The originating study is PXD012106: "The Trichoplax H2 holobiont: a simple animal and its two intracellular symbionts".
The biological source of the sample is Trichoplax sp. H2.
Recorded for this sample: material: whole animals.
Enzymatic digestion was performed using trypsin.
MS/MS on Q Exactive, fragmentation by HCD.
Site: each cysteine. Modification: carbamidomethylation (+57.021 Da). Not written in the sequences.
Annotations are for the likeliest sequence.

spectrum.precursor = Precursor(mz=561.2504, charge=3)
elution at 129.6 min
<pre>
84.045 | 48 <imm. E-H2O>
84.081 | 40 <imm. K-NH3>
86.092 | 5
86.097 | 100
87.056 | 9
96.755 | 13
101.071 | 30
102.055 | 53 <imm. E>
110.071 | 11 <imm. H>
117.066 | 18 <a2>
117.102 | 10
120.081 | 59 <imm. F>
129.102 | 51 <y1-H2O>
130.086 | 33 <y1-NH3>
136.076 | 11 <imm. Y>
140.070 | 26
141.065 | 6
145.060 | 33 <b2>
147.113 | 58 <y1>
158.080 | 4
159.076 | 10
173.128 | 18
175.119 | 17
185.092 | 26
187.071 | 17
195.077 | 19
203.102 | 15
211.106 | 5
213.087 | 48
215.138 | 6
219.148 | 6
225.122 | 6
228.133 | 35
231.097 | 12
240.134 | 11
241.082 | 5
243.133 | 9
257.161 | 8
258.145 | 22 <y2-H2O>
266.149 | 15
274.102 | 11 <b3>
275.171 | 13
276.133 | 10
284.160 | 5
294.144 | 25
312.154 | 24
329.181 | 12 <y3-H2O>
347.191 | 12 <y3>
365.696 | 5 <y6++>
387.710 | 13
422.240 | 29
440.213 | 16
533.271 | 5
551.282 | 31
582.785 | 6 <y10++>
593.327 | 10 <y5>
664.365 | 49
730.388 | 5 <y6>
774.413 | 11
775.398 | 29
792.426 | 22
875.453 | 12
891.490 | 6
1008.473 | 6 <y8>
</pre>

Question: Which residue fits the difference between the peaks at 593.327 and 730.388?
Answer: The peaks are 137.061 apart, matching histidine (H) with residue mass 137.059.

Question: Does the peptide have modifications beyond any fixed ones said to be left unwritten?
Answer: No modifications to list.

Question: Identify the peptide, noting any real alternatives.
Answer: SGEEDGVDYHFVAEK (99%)
Likely co-fragmented peptide: ETVQIEFQK (2+), giving 231.097 b2, 275.171 y2, 422.240 y3, 551.282 y4, 664.365 y5, 792.426 y6, 891.490 y7